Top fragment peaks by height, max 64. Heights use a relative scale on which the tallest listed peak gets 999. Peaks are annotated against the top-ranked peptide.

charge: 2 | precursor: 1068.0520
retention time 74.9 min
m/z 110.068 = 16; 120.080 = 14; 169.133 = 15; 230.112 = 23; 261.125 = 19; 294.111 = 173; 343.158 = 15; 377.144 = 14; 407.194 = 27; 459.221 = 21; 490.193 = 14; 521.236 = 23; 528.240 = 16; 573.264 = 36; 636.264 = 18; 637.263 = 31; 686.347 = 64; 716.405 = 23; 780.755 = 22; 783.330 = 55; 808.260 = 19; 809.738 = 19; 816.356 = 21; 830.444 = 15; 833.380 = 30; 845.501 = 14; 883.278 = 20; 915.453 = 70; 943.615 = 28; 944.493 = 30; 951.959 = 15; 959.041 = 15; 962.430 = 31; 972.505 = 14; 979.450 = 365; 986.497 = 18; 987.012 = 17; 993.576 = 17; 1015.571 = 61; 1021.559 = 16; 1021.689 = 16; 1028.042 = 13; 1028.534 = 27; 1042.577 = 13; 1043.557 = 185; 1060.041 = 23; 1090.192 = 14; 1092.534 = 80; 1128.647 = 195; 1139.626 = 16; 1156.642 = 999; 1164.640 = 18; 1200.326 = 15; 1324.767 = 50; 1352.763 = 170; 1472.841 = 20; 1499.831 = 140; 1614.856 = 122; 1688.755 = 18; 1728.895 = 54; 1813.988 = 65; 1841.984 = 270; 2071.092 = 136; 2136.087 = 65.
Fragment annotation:
* 294.111 = y2 +M[Oxidation]Q
* 407.194 = y3 +L
* 521.236 = y4 +N
* 636.264 = y5 +D
* 783.330 = y6 +F
* 979.450 = y8 +PV
* 1092.534 = y9 +L
* 261.125 = b2 +YP
* 716.405 = b6
* 830.444 = b7 +N
* 944.493 = b8 +N
* 1043.557 = b9 +V
* 1156.642 = b10 +L
* 1352.763 = b12 +PV
* 1499.831 = b13 +F
* 1614.856 = b14 +D
* 1728.895 = b15 +N
* 1841.984 = b16 +L
* 230.112 = y2-CH4SO
* 915.453 = y8-CH4SO
* 962.430 = y8-NH3
* 1028.534 = y9-CH4SO
* 1139.626 = b10-NH3
* 986.497 = b17-NH3^2
* 1128.647 = a10
* 1324.767 = a12
* 1813.988 = a16
* 343.158 = int DNL
* 377.144 = int FDN
* 459.221 = int PVFD
* 490.193 = int DNLM[Oxidation]
* 573.264 = int PVFDN
* 686.347 = int PVFDNL
* 120.080 = imm F
Possible identities:
1. YPRISVNNVLPVFDNLM[Oxidation]Q (0.99)
Calculated mass: 2134.0881 Da
Cleavages seen: 11 of 17
Measured neutral mass: 2134.089 Da
Order not fixed by the main ion series: Y1-P2, R3-V6, P11-V12, M17-Q18

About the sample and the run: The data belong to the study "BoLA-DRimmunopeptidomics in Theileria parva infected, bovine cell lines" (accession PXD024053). The sample comes from Bos taurus. Protease treatment was omitted before the peptides were measured.